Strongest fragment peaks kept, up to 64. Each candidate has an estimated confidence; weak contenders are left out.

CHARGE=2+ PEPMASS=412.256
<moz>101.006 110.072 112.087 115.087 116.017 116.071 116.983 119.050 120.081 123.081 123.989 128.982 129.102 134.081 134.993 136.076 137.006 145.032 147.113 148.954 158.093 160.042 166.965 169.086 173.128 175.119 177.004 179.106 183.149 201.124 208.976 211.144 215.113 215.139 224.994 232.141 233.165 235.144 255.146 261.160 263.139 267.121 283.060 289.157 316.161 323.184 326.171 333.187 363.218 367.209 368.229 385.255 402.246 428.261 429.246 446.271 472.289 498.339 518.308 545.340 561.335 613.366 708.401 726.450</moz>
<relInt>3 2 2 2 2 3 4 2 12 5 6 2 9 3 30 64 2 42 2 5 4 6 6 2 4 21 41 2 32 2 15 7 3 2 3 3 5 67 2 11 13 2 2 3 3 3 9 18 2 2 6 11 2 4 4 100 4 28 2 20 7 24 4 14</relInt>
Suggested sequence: PLDLPIR
Posterior probability: 95%
Monoisotopic mass: 822.4963 Da
Intensity explained: 22%
Backbone bonds with an ion: 5 of 6
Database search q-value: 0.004
From protein: Large ribosomal subunit protein uL13c (RPL13, Q9SYL9)
Protein positions: 227-233
Stretches of unproven order: P5-I6
Matched peaks: 112.087 imm R-NH3, 158.093 y1-NH3, 175.119 y1, 183.149 a2, 211.144 b2, 326.171 b3, 368.229 y3-NH3, 385.255 y3, 498.339 y4, 613.366 y5, 726.450 y6

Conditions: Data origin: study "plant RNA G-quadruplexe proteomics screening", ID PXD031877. Derived from Arabidopsis thaliana. Recorded for this sample: material: 7-day-old seedling lysate. The proteins had been digested by trypsin. Measurements were performed with Q Exactive HF-X as the instrument.